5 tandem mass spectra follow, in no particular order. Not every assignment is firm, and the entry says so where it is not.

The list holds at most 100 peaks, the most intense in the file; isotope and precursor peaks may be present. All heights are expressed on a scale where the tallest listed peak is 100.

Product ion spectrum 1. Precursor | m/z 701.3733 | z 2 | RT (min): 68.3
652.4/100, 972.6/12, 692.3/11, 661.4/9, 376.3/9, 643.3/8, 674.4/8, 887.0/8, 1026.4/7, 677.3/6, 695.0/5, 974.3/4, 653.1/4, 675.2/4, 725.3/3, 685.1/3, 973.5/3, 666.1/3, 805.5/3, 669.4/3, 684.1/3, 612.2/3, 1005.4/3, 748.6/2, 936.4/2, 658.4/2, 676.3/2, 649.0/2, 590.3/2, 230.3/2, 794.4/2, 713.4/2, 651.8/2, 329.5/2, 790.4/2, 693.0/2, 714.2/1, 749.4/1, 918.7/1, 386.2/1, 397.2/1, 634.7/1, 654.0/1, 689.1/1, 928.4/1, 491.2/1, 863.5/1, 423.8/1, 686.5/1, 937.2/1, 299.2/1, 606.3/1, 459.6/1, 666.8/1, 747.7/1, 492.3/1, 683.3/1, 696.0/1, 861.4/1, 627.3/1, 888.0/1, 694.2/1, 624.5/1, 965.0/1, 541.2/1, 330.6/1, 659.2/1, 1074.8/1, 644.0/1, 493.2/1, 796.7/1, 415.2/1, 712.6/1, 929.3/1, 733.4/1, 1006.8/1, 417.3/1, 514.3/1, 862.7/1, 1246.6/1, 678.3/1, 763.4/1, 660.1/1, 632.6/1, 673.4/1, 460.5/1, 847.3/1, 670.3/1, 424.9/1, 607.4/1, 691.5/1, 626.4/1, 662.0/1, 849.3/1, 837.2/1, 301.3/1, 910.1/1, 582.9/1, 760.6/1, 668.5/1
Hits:
  [TMT6plex]-S[Phospho]SGALSVDK[TMT6plex] - fairly confident, 90%
Labelled peaks: 376.3 y1+ | 386.2 b2-H3PO4+ | 612.2 b4+ | 627.3 b5-H3PO4+ | 652.4 precursor-H3PO4++ | 677.3 y4+ | 678.3 y4+ M+1 | 692.3 precursor-H2O++ | 725.3 b5+ | 1005.4 y8+ | 1026.4 b8+

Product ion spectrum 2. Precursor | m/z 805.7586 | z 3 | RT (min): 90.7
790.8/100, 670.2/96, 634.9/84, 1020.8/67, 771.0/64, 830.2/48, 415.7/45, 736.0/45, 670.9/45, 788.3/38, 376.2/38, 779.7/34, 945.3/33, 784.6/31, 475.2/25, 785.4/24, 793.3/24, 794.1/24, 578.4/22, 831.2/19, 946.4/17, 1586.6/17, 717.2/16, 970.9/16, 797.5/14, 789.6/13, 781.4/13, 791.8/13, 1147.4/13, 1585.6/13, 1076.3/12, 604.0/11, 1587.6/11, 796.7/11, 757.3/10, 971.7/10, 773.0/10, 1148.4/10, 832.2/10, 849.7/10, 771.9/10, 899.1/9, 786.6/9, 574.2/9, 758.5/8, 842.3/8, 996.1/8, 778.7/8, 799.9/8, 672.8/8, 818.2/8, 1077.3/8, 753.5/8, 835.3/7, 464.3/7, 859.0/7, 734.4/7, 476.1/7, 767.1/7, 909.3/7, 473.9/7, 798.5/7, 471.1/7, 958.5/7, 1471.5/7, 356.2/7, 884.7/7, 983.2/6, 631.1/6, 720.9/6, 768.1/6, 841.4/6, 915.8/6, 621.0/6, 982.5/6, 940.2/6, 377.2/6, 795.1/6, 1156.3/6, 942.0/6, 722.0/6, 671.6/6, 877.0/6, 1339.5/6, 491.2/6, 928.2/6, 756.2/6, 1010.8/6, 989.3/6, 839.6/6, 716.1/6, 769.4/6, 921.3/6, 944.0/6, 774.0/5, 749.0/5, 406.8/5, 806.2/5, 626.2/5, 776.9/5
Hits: none found

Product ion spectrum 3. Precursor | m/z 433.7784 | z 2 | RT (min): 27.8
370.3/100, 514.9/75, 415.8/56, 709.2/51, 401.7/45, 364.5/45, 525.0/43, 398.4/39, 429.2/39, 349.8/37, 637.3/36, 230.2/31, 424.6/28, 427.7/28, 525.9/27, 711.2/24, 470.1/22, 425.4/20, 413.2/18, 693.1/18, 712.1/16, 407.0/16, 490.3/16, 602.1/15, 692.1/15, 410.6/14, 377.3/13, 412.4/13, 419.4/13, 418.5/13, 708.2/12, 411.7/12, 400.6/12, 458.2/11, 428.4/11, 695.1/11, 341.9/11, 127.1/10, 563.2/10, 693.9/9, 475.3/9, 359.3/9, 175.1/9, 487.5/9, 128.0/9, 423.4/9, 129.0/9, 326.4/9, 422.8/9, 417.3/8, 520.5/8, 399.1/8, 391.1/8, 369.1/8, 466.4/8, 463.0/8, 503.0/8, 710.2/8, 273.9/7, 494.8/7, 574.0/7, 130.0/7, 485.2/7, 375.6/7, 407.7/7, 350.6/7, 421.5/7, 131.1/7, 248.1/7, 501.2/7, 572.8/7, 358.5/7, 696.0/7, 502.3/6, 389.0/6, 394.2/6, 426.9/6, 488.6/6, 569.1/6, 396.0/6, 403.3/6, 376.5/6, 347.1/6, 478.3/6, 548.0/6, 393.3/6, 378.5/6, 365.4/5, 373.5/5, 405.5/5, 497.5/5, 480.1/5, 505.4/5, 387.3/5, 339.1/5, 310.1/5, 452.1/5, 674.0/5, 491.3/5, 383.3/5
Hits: no confident match

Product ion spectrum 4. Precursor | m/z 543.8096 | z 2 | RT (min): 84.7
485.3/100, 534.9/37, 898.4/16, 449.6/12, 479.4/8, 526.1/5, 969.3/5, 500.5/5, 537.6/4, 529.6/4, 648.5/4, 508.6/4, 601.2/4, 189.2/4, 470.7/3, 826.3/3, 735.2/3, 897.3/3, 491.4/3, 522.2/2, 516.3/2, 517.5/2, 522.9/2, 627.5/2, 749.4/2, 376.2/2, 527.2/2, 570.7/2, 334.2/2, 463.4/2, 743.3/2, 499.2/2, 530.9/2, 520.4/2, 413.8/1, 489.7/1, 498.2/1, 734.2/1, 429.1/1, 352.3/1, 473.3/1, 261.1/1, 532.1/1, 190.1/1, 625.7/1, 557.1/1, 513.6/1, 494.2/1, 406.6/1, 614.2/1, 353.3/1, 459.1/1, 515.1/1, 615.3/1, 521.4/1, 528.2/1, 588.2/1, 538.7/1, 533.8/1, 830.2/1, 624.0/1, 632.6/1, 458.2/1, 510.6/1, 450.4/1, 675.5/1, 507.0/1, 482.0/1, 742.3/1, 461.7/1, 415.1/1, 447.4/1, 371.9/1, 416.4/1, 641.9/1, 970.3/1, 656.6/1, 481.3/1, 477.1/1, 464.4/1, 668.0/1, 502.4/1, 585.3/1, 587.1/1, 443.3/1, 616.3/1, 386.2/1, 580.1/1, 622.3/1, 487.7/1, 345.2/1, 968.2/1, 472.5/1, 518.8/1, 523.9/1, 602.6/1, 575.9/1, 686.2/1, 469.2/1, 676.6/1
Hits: no peptide assigned

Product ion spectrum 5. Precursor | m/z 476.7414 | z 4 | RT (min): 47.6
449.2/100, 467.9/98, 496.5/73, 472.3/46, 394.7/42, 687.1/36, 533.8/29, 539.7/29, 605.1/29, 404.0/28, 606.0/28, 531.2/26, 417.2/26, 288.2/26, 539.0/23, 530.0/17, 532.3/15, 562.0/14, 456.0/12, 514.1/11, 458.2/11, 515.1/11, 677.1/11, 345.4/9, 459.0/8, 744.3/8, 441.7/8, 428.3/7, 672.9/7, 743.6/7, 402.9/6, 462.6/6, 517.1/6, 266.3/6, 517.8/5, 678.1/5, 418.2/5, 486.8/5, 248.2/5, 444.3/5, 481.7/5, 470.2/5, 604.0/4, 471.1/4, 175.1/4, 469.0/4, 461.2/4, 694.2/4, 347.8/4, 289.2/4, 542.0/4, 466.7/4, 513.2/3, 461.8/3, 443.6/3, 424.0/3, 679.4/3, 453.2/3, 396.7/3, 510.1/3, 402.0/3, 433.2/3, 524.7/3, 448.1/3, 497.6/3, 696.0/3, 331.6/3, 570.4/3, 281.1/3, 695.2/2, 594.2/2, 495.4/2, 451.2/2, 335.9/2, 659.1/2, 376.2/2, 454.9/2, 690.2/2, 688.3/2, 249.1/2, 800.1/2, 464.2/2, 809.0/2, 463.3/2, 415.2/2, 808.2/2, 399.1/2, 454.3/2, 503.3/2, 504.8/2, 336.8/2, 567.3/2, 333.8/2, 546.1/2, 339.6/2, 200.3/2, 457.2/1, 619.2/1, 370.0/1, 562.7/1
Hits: none found

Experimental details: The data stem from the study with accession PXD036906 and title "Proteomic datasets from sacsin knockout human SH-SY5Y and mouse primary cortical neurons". The analysed material came from Mus musculus. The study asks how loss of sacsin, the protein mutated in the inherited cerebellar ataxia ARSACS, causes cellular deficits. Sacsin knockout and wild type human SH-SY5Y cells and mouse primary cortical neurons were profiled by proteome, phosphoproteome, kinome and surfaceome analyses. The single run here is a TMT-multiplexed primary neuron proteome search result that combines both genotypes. Digestion of the proteins employed trypsin. Fragmentation was carried out by CID. MS2 resolution: low (0.5 m/z tolerance).